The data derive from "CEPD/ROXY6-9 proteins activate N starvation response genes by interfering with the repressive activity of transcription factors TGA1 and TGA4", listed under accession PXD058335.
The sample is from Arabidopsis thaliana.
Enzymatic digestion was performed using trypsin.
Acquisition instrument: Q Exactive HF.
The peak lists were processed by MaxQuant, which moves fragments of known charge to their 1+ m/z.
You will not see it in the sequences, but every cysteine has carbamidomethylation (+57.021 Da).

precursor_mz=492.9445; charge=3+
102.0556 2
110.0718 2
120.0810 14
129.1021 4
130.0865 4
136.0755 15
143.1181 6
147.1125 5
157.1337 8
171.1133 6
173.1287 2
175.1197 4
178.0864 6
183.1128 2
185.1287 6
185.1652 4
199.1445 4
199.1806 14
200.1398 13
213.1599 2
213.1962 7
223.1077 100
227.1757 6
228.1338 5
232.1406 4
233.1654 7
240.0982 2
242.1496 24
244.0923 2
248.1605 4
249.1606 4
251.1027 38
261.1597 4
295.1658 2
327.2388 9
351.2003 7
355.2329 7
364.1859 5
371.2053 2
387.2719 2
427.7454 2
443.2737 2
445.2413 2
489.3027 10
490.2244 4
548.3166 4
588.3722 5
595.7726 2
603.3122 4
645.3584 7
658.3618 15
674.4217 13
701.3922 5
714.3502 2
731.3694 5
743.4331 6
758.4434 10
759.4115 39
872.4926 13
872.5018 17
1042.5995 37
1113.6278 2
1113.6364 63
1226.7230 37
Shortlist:
* SYIAGLLTGRPNSK	almost certain
Modified residues: none; Mass error: +1.4 ppm; Intensity explained: 69%; Cleavages seen: 8 of 13; Neutral mass: 1475.812 Da; Termini: one end was not made by the enzyme; Order taken from the database: S1-Y2, G5-L6, G9-R10, P11-S13
Labelled peaks:
102.0556 2 unassigned
110.0718 2 unassigned
120.0810 14 unassigned
129.1021 4 y1-H2O
130.0865 4 y1-NH3
136.0755 15 imm. Y
143.1181 6 int. GL-CO
147.1125 5 y1
157.1337 8 int. IA-CO
171.1133 6 int. GL
173.1287 2 unassigned
175.1197 4 unassigned
178.0864 6 unassigned
183.1128 2 unassigned
185.1287 6 int. IA
185.1652 4 unassigned
199.1445 4 unassigned
199.1806 14 int. LL-CO
200.1398 13 unassigned
213.1599 2 unassigned
213.1962 7 unassigned
223.1077 100 a2
227.1757 6 int. LL
228.1338 5 unassigned
232.1406 4 unassigned
233.1654 7 unassigned
240.0982 2 unassigned
242.1496 24 int. IAG
244.0923 2 unassigned
248.1605 4 unassigned
249.1606 4 unassigned
251.1027 38 b2
261.1597 4 unassigned
295.1658 2 unassigned
327.2388 9 unassigned
351.2003 7 unassigned
355.2329 7 int. IAGL
364.1859 5 b3
371.2053 2 y7-H2O 2+
387.2719 2 unassigned
427.7454 2 y8-H2O 2+
443.2737 2 unassigned
445.2413 2 y4
489.3027 10 unassigned
490.2244 4 unassigned
548.3166 4 y11-H2O 2+
588.3722 5 unassigned
595.7726 2 unassigned
603.3122 4 unassigned
645.3584 7 unassigned
658.3618 15 y6
674.4217 13 unassigned
701.3922 5 unassigned
714.3502 2 unassigned
731.3694 5 unassigned
743.4331 6 unassigned
758.4434 10 unassigned
759.4115 39 y7
872.4926 13 y8
872.5018 17 unassigned
1042.5995 37 y10
1113.6278 2 unassigned
1113.6364 63 y11
1226.7230 37 y12